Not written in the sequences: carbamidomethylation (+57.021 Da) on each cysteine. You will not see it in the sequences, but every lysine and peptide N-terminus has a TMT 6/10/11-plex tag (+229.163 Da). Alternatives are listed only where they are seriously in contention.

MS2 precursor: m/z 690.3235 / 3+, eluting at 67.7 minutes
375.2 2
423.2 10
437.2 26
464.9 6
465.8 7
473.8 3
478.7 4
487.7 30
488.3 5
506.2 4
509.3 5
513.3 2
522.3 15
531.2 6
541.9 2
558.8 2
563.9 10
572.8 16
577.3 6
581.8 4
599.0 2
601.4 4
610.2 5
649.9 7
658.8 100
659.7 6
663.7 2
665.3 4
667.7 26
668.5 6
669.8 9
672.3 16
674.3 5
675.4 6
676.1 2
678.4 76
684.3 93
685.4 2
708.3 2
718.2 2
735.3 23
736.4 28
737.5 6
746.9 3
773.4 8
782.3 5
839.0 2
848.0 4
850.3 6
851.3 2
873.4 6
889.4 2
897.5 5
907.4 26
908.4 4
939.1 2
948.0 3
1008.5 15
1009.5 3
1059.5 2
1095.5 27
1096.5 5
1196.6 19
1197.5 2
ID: SCTSAHTSTGDGTAMVTR
ID confidence: 0.99
Elemental formula: C78[13C]4H138N25[15N]O32S2; Precursor error: -1.4 ppm; Matched intensity: 64%; Cleavages seen: 14 of 17; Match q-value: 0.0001; Protein's organism: Rattus norvegicus; Stretches of unproven order: S1-S4
Peak identities:
375.2  y3
437.2  b6²⁺
487.7  b7²⁺
506.2  y4
572.8  b9-H2O²⁺
577.3  y5
581.8  b9²⁺
665.3  b4
667.7  b11²⁺ or y13²⁺
678.4  y6
684.3  parent-H2O³⁺
708.3  a5
735.3  y7
736.4  b5
737.5  b5+i
773.4  b14-H2O²⁺
848.0  b15²⁺
850.3  y8
851.3  y8+i
873.4  b6
897.5  b16²⁺
907.4  y9
908.4  y9+i
948.0  b17²⁺
1008.5  y10
1009.5  y10+i
1095.5  y11
1096.5  y11+i
1196.6  y12
1197.5  y12+i

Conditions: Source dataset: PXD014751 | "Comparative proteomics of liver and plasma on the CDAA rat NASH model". The sample material stems from Rattus norvegicus. Experimental condition: strain: Han Wistar (RjHan:WI); time: 12 weeks on diet; diet: CDAA and CSAA animals mixed in one TMT plex. Proteins were cut into peptides with trypsin. Peptides were fragmented with CID and the spectra were recorded on Orbitrap Fusion Lumos. MS2 resolution: low (0.5 m/z tolerance).